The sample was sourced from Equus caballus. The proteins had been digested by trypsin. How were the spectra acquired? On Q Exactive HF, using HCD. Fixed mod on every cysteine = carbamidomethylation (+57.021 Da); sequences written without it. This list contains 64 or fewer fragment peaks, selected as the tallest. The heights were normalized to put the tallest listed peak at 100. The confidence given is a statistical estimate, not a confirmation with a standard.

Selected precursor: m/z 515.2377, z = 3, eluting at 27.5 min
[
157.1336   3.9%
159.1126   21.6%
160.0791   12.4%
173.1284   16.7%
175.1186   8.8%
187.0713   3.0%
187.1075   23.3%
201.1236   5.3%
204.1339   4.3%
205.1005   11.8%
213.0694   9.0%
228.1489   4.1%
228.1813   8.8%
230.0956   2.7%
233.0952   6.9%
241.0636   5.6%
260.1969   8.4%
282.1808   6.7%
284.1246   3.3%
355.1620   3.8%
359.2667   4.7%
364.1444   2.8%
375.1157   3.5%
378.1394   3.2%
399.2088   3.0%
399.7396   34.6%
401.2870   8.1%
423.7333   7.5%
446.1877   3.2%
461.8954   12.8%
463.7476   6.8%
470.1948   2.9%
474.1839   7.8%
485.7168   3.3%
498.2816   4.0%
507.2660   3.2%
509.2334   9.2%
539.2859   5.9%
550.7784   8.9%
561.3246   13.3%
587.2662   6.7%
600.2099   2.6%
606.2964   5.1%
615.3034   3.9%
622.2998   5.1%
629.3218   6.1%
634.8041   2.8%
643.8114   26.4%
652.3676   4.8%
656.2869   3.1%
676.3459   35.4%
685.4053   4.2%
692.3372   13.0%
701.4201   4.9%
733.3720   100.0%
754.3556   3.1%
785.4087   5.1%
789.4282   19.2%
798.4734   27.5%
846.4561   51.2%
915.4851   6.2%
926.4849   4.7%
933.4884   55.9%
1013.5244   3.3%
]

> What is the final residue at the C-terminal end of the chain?
Arginine, i.e. R.

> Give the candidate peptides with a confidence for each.
CPGESSHICDLIR [high]

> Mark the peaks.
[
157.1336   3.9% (?)
159.1126   21.6% (?)
160.0791   12.4% (?)
173.1284   16.7% (?)
175.1186   8.8% (y1)
187.0713   3.0% (?)
187.1075   23.3% (?)
201.1236   5.3% (?)
204.1339   4.3% (?)
205.1005   11.8% (?)
213.0694   9.0% (?)
228.1489   4.1% (?)
228.1813   8.8% (?)
230.0956   2.7% (a2)
233.0952   6.9% (?)
241.0636   5.6% (?)
260.1969   8.4% (?)
282.1808   6.7% (?)
284.1246   3.3% (internal PGE)
355.1620   3.8% (?)
359.2667   4.7% (?)
364.1444   2.8% (?)
375.1157   3.5% (?)
378.1394   3.2% (b7^2)
399.2088   3.0% (?)
399.7396   34.6% (?)
401.2870   8.1% (y3)
423.7333   7.5% (?)
446.1877   3.2% (?)
461.8954   12.8% (y12^3)
463.7476   6.8% (y7^2)
470.1948   2.9% (?)
474.1839   7.8% (?)
485.7168   3.3% (?)
498.2816   4.0% (?)
507.2660   3.2% (y8^2)
509.2334   9.2% (precursor-18^3)
539.2859   5.9% (?)
550.7784   8.9% (y9^2)
561.3246   13.3% (?)
587.2662   6.7% (?)
600.2099   2.6% (b6-18)
606.2964   5.1% (y10-18^2)
615.3034   3.9% (y10^2)
622.2998   5.1% (?)
629.3218   6.1% (?)
634.8041   2.8% (y11-18^2)
643.8114   26.4% (y11^2)
652.3676   4.8% (?)
656.2869   3.1% (?)
676.3459   35.4% (y5)
685.4053   4.2% (?)
692.3372   13.0% (y12^2)
701.4201   4.9% (?)
733.3720   100.0% (?)
754.3556   3.1% (?)
785.4087   5.1% (?)
789.4282   19.2% (y6)
798.4734   27.5% (?)
846.4561   51.2% (?)
915.4851   6.2% (?)
926.4849   4.7% (y7)
933.4884   55.9% (?)
1013.5244   3.3% (y8)
]
Probably co-isolated: LAQSNGWGVMVSHR, charge 3, m/z 514.59; its peaks: y3 (399.2088); y4 (498.2816); y5 (629.3218); y7 (785.4087)